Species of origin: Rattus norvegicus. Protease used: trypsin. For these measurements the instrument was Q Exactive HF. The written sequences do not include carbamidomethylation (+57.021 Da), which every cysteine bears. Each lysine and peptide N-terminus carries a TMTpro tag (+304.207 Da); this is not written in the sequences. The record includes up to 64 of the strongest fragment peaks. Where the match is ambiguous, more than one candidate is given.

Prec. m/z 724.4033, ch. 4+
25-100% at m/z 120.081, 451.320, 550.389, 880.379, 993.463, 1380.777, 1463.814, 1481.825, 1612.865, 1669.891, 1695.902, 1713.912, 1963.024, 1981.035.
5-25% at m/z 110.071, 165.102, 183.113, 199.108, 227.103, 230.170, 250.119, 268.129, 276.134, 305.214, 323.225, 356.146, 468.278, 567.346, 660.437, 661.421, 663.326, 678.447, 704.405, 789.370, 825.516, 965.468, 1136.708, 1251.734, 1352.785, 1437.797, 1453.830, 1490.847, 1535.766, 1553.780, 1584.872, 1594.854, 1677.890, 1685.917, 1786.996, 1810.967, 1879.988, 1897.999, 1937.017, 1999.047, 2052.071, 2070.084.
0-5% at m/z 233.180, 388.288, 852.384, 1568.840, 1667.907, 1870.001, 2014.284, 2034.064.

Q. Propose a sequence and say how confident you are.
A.
- YVHKDETMTPSTAFQVK [almost certain, 99%]

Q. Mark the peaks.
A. 110.071 -> imm. H; 120.081 -> imm. F; 199.108 -> int. TP; 276.134 -> int. FQ; 305.214 -> tag ion; 451.320 -> y1; 468.278 -> b1; 550.389 -> y2; 567.346 -> b2; 660.437 -> y3-H2O; 661.421 -> y3-NH3; 678.447 -> y3; 704.405 -> b3; 825.516 -> y4; 1136.708 -> b4; 1251.734 -> b5; 1352.785 -> a6; 1380.777 -> b6; 1453.830 -> a7; 1463.814 -> b7-H2O; 1481.825 -> b7; 1584.872 -> a8; 1594.854 -> b8-H2O; 1612.865 -> b8; 1685.917 -> a9; 1695.902 -> b9-H2O; 1713.912 -> b9; 1810.967 -> b10; 1870.001 -> a11; 1879.988 -> b11-H2O; 1897.999 -> b11; 1981.035 -> b12-H2O; 1999.047 -> b12; 2052.071 -> b13-H2O; 2070.084 -> b13

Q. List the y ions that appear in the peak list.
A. y1, y2, y3 and y4.

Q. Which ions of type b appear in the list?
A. b1, b2, b3, b4, b5, b6, b7, b8, b9, b10, b11, b12 and b13.